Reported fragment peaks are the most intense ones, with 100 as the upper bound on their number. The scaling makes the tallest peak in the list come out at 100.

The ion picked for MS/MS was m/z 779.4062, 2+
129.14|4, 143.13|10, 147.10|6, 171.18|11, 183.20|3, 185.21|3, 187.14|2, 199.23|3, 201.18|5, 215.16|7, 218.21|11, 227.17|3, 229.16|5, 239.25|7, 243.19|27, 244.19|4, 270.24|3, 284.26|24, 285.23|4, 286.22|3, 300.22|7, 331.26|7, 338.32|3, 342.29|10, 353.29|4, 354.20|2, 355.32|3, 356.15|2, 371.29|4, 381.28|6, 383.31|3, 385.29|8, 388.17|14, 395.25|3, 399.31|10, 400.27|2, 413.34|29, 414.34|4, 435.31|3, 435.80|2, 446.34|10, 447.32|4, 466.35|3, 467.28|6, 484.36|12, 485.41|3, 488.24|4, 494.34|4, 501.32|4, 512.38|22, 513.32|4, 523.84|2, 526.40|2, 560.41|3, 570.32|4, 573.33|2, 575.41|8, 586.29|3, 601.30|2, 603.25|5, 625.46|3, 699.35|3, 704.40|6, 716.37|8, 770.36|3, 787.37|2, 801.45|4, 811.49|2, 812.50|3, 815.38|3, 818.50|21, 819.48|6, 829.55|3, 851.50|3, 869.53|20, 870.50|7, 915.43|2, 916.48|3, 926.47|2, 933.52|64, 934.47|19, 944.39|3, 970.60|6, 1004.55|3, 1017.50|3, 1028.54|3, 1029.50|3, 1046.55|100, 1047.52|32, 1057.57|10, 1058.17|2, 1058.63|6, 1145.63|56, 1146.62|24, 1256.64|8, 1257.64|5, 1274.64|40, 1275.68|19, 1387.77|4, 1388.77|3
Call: GLIEVIDNEEDIAK [confident]
Chemical formula: C67H112N16O26
Calculated mass: 1556.7934 Da
Mass error: +2.9 ppm
Cleavages seen: 12 of 13
Source protein: 6-pyruvoyl tetrahydropterin synthase (Nmar_1469, A9A4R1)
Protein positions: 64-77
Organism: Nitrosopumilus maritimus
Observed mass: 1556.798 Da
Stretches of unproven order: G1-L2
Explained peaks: y9 1046.55 | y8 933.52 | y10 1145.63 | y11 1274.64 | y9 iso1 1047.52 | b4 413.34 | b3 284.26 | y10 iso1 1146.62 | b5 512.38 | y7 818.50 | y11 iso1 1275.68 | y8 iso1 934.47 | a5 484.36 | b2 171.18 | y2 218.21 | y4 446.34 | a2 143.13 | y11-H2O 1256.64 | y5 575.41 | a4 385.29 | y3 331.26 | y1 147.10 | y7 iso1 819.48 | y8(2+) 467.28 | y6 704.40 | y2-NH3 201.18 | y12 1387.77 | y7-NH3 801.45 | b5-H2O 494.34 | b5 iso1 513.32 | y1-H2O 129.14 | b4 iso1 414.34 | y4 iso1 447.32 | b6 625.46 | y8-NH3 916.48 | y9-NH3 1029.50 | y9-H2O 1028.54 | b4-H2O 395.25 | y12 iso1 1388.77 | y8-H2O 915.43 | y10(2+) 573.33 | y9(2+) 523.84

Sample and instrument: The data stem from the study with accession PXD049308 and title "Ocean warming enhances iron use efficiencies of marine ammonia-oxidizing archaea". The sample under study is from Nitrosopumilus maritimus SCM1. Recorded for this sample: strain: SCM1; material: whole cells; medium: trace metal clean medium with 1 mM ammonia. Protein digestion was performed with trypsin. Data were collected on Orbitrap Fusion. MS2 resolution: low (0.5 m/z tolerance).